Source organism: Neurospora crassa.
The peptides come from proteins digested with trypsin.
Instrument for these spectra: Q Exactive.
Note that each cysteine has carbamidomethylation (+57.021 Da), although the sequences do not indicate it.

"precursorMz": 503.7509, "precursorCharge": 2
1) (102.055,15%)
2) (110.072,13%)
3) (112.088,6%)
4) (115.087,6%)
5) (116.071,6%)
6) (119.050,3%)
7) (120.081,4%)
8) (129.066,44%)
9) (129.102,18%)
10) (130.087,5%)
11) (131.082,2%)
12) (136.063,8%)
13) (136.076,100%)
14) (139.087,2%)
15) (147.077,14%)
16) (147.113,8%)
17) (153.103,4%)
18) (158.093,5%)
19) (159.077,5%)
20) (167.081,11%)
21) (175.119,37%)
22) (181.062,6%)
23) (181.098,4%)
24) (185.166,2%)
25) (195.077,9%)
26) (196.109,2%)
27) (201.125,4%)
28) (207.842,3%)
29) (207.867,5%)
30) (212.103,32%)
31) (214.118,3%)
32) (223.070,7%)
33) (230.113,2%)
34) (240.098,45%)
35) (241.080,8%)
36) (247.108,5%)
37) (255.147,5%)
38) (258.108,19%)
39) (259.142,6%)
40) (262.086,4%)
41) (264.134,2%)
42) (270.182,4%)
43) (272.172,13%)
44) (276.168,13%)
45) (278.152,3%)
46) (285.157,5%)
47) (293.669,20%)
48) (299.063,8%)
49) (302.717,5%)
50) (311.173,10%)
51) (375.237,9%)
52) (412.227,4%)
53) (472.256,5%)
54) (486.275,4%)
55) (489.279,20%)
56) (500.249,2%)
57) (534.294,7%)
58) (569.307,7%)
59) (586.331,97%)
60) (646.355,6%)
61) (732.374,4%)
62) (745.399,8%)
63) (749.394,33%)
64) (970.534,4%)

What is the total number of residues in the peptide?
A total of 8 residues.

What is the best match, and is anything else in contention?
- EQYPNVTR	99%

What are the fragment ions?
mz,ion
102.055,a1
112.088,R-NH3 immonium
136.076,Y immonium
158.093,y1-NH3
175.119,y1
201.125,internal-VT
212.103,internal-PN
214.118,internal-NV
230.113,a2
240.098,b2-H2O
241.080,b2-NH3
258.108,b2
259.142,y2-NH3
276.168,y2
285.157,y5-NH3^2
293.669,y5^2
311.173,internal-PNV
375.237,y3
472.256,y4-NH3
489.279,y4
569.307,y5-NH3
586.331,y5
732.374,y6-NH3
749.394,y6

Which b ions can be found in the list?
b2.

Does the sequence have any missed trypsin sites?
None.

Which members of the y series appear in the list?
y1, y2, y3, y4, y5 and y6.